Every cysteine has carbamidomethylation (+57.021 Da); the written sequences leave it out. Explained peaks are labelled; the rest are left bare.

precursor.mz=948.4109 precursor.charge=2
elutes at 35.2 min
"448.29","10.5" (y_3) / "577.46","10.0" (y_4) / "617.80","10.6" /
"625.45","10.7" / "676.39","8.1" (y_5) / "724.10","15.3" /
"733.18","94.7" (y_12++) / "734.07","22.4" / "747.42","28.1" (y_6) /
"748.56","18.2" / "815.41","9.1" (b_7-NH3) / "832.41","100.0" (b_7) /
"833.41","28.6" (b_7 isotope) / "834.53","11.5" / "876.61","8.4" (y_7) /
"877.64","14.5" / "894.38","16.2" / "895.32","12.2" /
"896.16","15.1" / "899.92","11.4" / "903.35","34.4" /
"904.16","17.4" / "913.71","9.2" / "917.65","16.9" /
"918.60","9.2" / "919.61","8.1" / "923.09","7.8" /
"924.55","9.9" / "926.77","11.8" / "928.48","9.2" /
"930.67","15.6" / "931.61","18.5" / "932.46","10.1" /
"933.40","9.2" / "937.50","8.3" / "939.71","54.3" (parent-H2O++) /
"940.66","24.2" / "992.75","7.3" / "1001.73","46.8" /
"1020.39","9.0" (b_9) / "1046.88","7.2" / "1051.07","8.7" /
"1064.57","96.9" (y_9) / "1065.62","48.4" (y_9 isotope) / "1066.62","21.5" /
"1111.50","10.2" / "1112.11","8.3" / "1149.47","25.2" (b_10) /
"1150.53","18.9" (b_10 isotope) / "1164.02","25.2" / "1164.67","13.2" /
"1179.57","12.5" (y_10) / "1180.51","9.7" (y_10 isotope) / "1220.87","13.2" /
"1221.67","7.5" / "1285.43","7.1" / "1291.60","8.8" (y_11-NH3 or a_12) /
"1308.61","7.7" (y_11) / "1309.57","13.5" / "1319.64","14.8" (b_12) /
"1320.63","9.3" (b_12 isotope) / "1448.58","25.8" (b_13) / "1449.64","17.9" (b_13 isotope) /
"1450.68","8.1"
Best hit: VGCDREDSTEAVECLR - 0.99
Modifications: only the fixed ones | Calculated mass: 1894.8149 Da | Share of listed intensity explained: 53% | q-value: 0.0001 | Protein: Neuroligin-2 (Nlgn2, Q69ZK9) | Residues: 315-330 | Residues the ladder does not order: V1-D4, S8-T9, C14-R16

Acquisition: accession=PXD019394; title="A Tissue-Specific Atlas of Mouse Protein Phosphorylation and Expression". Source organism: Mus musculus. Experimental condition: run type: fraction series; material: brain; extract: whole proteome, in-gel tryptic digest; fraction: 5. Enzyme used for proteolysis: trypsin. Tandem mass spectra were obtained on LTQ Orbitrap by means of CID fragmentation. Fragment tolerance: 0.5 m/z.